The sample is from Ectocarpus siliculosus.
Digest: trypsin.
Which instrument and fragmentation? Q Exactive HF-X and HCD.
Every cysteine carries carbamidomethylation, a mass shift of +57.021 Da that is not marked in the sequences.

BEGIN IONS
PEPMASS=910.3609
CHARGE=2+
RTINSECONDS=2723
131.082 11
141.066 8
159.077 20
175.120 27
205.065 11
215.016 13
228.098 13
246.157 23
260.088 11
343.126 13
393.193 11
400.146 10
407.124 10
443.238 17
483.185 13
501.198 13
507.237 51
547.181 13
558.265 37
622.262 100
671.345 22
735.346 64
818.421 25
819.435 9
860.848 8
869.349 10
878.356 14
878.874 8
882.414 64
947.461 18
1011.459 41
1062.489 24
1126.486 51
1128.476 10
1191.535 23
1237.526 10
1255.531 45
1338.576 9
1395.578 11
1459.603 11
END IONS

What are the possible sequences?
{"GTSDGM[+15.9949]EDEFIDNM[+15.9949]AR": 0.99}

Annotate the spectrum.
- 622.26: y5
- 882.41: y7
- 735.35: y6
- 507.24: y4
- 1126.49: y9
- 1255.53: y10
- 1011.46: y8
- 558.27: y5-CH4SO
- 175.12: y1
- 818.42: y7-CH4SO
- 1062.49: y9-CH4SO
- 1191.54: y10-CH4SO
- 246.16: y2
- 671.35: y6-CH4SO
- 159.08: b2
- 947.46: y8-CH4SO
- 443.24: y4-CH4SO
- 547.18: b6-H2O
- 343.13: b4-H2O
- 228.10: b3-H2O
- 501.20: b6-CH4SO
- 205.07: int GM[+15.9949]
- 131.08: a2
- 393.19: y3
- 260.09: int SDG
- 407.12: int SDGM[+15.9949]
- 1237.53: y10-H2O
- 400.15: b5-H2O
- 141.07: b2-H2O

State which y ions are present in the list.
y1, y2, y3, y4, y5, y6, y7, y8, y9 and y10.